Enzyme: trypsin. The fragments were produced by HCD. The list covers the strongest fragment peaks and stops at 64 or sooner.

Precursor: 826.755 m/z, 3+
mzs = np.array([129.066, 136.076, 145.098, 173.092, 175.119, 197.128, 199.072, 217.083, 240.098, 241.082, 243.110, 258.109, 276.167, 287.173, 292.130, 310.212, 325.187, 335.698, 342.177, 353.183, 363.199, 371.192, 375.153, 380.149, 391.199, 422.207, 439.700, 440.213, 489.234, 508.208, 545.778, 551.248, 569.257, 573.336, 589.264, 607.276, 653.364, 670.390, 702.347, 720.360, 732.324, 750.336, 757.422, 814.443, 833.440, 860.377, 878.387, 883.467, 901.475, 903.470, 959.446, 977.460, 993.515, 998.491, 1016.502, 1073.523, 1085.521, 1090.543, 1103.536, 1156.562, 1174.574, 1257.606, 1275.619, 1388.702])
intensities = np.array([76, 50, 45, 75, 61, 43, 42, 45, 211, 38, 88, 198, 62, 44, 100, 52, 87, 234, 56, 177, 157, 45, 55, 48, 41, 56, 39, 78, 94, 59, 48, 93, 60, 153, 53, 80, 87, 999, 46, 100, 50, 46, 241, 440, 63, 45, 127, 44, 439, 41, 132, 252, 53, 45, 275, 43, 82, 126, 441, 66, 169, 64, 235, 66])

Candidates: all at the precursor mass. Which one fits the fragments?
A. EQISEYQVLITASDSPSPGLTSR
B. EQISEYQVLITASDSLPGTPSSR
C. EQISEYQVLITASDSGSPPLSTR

C (EQISEYQVLITASDSGSPPLSTR).

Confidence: 0.99
Peaks accounted for:
136.076 imm Y
145.098 int TA-CO
173.092 int TA
175.119 y1
199.072 int SE-H2O
217.083 int SE
240.098 b2-H2O
241.082 b2-NH3
258.109 b2
276.167 y2
287.173 y5++
292.130 int YQ
335.698 y6++
353.183 b3-H2O
363.199 y3
371.192 b3
375.153 int TASD
380.149 int SEY
391.199 int YQV
440.213 b4-H2O
508.208 int SEYQ
569.257 b5-H2O
573.336 y5
653.364 y6-NH3
670.390 y6
732.324 b6-H2O
750.336 b6
757.422 y7
814.443 y8
860.377 b7-H2O
878.387 b7
883.467 y9-H2O
901.475 y9
959.446 b8-H2O
977.460 b8
998.491 y10-H2O
1016.502 y10
1073.523 b9-NH3
1085.521 y11-H2O
1090.543 b9
1103.536 y11
1156.562 y12-H2O
1174.574 y12
1257.606 y13-H2O
1275.619 y13
1388.702 y14